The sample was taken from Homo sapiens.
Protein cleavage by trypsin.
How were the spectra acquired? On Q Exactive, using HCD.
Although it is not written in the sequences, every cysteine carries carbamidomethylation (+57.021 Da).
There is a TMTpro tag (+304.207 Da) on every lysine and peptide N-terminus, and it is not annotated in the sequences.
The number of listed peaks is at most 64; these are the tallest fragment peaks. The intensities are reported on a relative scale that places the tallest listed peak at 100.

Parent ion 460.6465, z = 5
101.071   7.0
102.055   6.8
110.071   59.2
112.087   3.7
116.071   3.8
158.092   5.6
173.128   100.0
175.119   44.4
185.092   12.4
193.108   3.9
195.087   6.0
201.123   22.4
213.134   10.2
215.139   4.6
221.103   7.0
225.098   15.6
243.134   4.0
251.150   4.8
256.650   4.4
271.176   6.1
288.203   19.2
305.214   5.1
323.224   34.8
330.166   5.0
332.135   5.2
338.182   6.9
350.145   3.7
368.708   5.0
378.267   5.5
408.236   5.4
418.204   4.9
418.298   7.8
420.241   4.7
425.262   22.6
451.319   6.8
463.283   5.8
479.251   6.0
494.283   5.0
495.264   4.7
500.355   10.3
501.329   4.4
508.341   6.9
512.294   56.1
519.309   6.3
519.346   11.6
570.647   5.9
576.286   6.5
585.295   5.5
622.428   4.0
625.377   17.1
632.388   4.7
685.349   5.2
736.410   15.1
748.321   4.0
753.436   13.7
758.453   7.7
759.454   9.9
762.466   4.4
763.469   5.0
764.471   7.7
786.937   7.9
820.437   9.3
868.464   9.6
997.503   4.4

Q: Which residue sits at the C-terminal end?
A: R, that is, arginine.

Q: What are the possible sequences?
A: ISIEM[+15.9949]HGTLEDQLSHLR
Certainty: 0.99

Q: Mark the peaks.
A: 101.071 [imm Q], 102.055 [imm E], 110.071 [imm H], 112.087 [imm R-NH3], 158.092 [y1-NH3], 173.128 [internal SI-CO], 175.119 [y1], 195.087 [internal HG], 201.123 [internal SI], 213.134 [y3^2+], 215.139 [internal TL], 225.098 [internal SH], 243.134 [internal IE], 251.150 [internal HL], 256.650 [y4^2+], 271.176 [y2-NH3], 288.203 [y2], 305.214 [whole tag], 330.166 [internal SIE], 338.182 [internal LSH], 368.708 [y6-NH3^2+], 408.236 [y3-NH3], 418.298 [b1], 425.262 [y3], 494.283 [y4-H2O], 495.264 [y4-NH3], 512.294 [y4], 625.377 [y5], 736.410 [y6-NH3], 753.436 [y6], 868.464 [y7], 997.503 [y8]

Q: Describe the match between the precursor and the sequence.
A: The deviation from the calculated m/z of 460.6465 is -0.1 ppm.

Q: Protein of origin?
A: Alpha-actinin-1 (ACTN1, P12814), residues 656 to 672.

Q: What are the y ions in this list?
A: y1, y2, y3, y4, y5, y6, y7 and y8.